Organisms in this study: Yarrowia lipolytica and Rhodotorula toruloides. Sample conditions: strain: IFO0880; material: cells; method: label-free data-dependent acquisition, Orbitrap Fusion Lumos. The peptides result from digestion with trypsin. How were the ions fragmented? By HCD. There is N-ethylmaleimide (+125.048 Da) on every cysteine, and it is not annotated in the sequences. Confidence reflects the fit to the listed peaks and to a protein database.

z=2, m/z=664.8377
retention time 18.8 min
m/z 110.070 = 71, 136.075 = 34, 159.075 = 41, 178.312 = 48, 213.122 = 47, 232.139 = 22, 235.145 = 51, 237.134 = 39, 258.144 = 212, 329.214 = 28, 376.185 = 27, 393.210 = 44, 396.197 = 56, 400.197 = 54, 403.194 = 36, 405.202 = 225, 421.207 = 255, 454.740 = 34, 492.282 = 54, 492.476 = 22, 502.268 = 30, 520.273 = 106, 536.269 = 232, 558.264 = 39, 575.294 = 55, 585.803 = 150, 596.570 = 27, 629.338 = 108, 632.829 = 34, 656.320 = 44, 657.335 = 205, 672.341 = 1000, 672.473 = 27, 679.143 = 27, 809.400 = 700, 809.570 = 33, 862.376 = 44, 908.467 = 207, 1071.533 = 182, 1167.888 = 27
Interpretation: SAVYVHPSQQGR
Posterior probability: 99%
Modifications: none
Mass error: -1.8 ppm
Bond coverage: 7 of 11
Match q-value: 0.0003
Order not shown by the fragments: S1-A2, S8-Q10, G11-R12
Annotated peaks:
  110.070 H immonium
  136.075 Y immonium
  159.075 b2
  232.139 y2
  237.134 int. VH
  258.144 b3
  393.210 a4
  396.197 y7-18(2+)
  400.197 int. YVH
  403.194 b4-18
  405.202 y7(2+)
  421.207 b4
  454.740 y8(2+)
  492.282 a5
  502.268 b5-18
  520.273 b5
  536.269 y9(2+)
  558.264 y5-17
  575.294 y5
  585.803 y10(2+)
  629.338 a6
  656.320 precursor-17(2+)
  657.335 b6
  672.341 y6
  809.400 y7
  908.467 y8
  1071.533 y9